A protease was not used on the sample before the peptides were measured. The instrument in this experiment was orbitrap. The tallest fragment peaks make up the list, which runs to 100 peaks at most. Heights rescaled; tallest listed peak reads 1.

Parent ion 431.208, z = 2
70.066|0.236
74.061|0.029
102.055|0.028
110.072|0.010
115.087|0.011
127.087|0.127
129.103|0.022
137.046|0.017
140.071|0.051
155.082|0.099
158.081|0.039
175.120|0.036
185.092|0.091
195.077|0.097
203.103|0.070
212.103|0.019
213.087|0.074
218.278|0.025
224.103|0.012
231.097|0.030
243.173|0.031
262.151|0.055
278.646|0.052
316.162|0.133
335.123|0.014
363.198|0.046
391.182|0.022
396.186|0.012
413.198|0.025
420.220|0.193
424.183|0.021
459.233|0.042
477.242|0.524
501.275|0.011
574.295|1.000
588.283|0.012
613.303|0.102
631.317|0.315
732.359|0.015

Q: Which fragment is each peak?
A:
175.120  y1+
262.151  y2+
363.198  y3+
420.220  y4+
477.242  y5+
574.295  y6+
631.317  y7+
316.162  y7++
732.359  y8+
231.097  b2+
459.233  y5-H2O+
278.646  y6-H2O++
613.303  y7-H2O+
213.087  b2-H2O+
424.183  b5-H2O+
102.055  a1+
203.103  a2+
127.087  int. GP-CO
155.082  int. GP
212.103  int. GPG
70.066  immonium P
74.061  immonium T

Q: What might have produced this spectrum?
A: ETGPGGTSR [99%]

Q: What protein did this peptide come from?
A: FMR1-interacting protein NUFIP2 (NUFIP2, Q7Z417), residues 283 to 291.

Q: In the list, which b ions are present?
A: b2.

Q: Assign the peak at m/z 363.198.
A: m/z 363.198 corresponds to y3+, i.e. the last 3 residues (TSR), charge 1+.

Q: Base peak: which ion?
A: m/z 574.295 = y6+; the last 6 residues (PGGTSR), charge 1+.